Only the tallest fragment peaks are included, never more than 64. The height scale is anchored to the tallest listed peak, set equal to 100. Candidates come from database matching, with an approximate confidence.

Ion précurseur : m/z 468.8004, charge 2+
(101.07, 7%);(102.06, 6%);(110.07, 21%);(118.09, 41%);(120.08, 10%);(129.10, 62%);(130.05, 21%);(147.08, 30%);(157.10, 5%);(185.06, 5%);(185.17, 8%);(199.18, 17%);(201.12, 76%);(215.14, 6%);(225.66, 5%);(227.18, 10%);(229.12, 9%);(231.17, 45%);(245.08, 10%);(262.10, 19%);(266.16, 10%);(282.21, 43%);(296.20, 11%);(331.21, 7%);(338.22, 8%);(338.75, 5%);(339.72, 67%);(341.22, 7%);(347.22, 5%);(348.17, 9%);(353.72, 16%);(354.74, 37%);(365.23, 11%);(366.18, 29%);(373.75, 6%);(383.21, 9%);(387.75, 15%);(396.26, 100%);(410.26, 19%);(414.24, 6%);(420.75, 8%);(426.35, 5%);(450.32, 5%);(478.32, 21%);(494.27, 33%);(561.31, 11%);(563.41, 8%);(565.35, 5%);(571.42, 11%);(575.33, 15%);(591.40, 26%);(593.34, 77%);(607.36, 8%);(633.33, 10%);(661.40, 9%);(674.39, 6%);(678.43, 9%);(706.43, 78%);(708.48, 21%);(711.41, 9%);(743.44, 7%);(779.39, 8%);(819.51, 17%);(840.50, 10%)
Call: DIHKVILV, strong, 85% or DIHKVLLV, very weak, 10%
The sequence fits with Ile and with Leu.
Calculated monoisotopic mass: 935.5804 Da
Measured neutral mass: 935.586 Da
Specificity: one end was not made by the enzyme
Residues the ladder does not order: D1-I2
Ion assignments (top candidate): 706.43: b6, 593.34: b5, 201.12: a2, 231.17: y2, 118.09: y1, 354.74: y6^2, 494.27: b4, 366.18: b3, 478.32: internal-IHKV, 708.48: y6, 110.07: immonium H, 410.26: b7^2, 819.51: b7, 199.18: internal-IL-CO, 353.72: b6^2, 575.33: b5-H2O, 571.42: y5, 365.23: internal-HKV, 266.16: internal-HK, 227.18: internal-IL, 348.17: b3-H2O, 678.43: a6, 229.12: b2, 565.35: a5

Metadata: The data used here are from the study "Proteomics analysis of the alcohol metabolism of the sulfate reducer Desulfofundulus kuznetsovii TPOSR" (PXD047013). The origin of the sample is Desulfofundulus sp. TPOSR. The study asks which enzymes a newly isolated thermophilic sulfate reducer uses to oxidise methanol, since its methyl transferase operon is incomplete. Cells were grown with sulfate and methanol, ethanol or lactate as electron donor, in medium with or without cobalt and vitamin B12, and whole-cell proteomes were compared by label-free quantification. The proteins underwent trypsin digestion. Instrument and fragmentation method: Orbitrap Exploris 480, HCD.